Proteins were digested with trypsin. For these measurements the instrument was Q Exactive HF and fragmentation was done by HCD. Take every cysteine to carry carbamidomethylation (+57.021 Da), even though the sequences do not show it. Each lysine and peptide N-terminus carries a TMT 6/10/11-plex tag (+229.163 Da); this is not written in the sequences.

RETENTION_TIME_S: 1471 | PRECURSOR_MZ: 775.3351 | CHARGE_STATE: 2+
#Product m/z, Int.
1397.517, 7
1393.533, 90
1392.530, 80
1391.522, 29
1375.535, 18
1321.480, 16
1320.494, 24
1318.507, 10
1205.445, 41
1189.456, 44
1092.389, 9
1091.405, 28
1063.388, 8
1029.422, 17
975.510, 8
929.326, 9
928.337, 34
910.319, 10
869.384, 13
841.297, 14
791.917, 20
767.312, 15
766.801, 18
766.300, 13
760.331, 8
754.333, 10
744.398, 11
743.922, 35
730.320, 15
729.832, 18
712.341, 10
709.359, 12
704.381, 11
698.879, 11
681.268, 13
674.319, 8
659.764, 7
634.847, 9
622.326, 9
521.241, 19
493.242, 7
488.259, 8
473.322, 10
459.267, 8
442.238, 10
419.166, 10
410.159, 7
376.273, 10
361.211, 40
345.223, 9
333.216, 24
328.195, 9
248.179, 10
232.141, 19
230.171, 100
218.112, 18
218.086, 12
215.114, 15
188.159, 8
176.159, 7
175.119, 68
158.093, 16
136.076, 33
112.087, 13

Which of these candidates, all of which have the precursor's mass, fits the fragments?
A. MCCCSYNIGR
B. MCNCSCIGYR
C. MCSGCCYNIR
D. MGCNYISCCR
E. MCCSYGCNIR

It's A: MCCCSYNIGR. b and y ions matched to peaks: 18 for A, 6 for B, 6 for C, 4 for D and 8 for E.

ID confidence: 99%
Identified fragments: y1 +R = 175.12; y2 +G = 232.14; y3 +I = 345.22; y4 +N = 459.27; y5 +Y = 622.33; y6 +S = 709.36; y7 +C = 869.38; y8 +C = 1029.42; y9 +C = 1189.46; b1 +M = 361.21; b2 +C = 521.24; b3 +C = 681.27; b4 +C = 841.30; b5 +S = 928.34; b6 +Y = 1091.41; b7 +N = 1205.45; b8 +I = 1318.51; b9 +G = 1375.54; y1-17 = 158.09; y2-17 = 215.11; y3-17 = 328.20; y4-17 = 442.24; b5-18 = 910.32; a1 = 333.22; a2 = 493.24; immonium R-17 = 112.09; immonium Y = 136.08; intact tag = 230.17